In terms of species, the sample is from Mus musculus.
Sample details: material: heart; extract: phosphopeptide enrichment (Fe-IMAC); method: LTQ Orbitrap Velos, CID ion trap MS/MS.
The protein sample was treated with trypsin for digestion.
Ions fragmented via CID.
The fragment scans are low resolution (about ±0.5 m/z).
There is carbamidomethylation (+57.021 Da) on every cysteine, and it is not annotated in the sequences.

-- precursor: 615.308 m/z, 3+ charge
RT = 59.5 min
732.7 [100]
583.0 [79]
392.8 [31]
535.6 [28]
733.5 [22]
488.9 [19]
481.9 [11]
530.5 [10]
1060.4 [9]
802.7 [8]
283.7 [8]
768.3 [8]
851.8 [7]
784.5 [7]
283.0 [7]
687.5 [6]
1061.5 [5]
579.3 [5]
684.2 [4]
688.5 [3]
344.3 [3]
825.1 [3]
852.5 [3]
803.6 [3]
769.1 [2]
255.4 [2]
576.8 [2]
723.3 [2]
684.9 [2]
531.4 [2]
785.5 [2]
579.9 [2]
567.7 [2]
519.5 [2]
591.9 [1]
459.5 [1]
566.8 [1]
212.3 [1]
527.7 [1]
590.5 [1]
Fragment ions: y7 687.5 | y7++ 344.3 | y8 784.5 | y8++ 392.8 | y13++ 684.2 | y14++ 732.7 | y14+++ 488.9 | y15++ 768.3 | y16++ 851.8 | b10 1060.4 | y16-H3PO4++ 802.7 | y16-H3PO4+++ 535.6 | b10-H3PO4++ 481.9 | b11-H3PO4++ 530.5 | p-H3PO4+++ 583.0 | y7 iso1 688.5 | y8 iso1 785.5 | b10 iso1 1061.5
Peptide candidates:
#1 AAS(+79.97)APPTDRLPPASSLGR [confident]
PTMs: phosphorylation on S3; Molecular formula: C75H127N24O28P; Monoisotopic mass: 1842.8989 Da; Backbone bonds with an ion: 6 of 17; Source protein: Proline rich basic protein 1 (Prob1, A0A087WR45); Species: Mus musculus; Neutral mass: 1842.902 Da